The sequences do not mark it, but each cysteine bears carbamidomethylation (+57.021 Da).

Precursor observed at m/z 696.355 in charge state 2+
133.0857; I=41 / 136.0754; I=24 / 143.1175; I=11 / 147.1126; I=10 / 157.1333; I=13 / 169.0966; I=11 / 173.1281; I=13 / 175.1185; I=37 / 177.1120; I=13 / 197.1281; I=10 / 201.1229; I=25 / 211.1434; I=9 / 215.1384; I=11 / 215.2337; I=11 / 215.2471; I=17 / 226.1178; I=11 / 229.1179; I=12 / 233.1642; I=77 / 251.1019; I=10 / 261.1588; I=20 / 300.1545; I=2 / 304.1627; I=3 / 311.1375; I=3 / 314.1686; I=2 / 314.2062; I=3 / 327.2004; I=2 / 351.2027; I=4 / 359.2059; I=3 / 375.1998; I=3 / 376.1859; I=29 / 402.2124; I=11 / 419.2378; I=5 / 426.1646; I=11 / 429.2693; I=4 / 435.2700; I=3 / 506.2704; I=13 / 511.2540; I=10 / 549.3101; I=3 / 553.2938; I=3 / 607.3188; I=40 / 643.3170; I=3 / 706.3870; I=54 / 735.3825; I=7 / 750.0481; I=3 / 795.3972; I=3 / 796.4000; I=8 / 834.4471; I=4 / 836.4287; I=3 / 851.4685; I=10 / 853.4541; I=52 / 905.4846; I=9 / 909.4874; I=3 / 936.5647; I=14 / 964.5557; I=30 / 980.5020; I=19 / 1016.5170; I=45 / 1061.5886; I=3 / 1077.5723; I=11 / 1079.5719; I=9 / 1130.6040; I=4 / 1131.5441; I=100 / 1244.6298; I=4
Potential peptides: {"FIDYFVTSPFR": 0.99}
Molecular formula: C69H94N14O17; Share of listed intensity explained: 63%; Backbone bonds with an ion: 9 of 10; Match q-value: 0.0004; Precursor neutral mass: 1390.695 Da; Residues whose order the peaks leave open: P9-F10
Explained peaks:
175.12: y1
419.24: y3
506.27: y4
607.32: y5
304.16: y5 2+
706.39: y6
853.45: y7
1016.52: y8
1131.54: y9
1244.63: y10
261.16: b2
376.19: b3
402.21: y3-NH3
836.43: y7-NH3
233.16: a2
173.13: internal-VT-CO
201.12: internal-VT
229.12: internal-ID
311.14: internal-YF
426.16: internal-DYF
511.25: internal-YFVT
136.08: Imm-Y

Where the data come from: Digested with trypsin. Acquired on Q Exactive.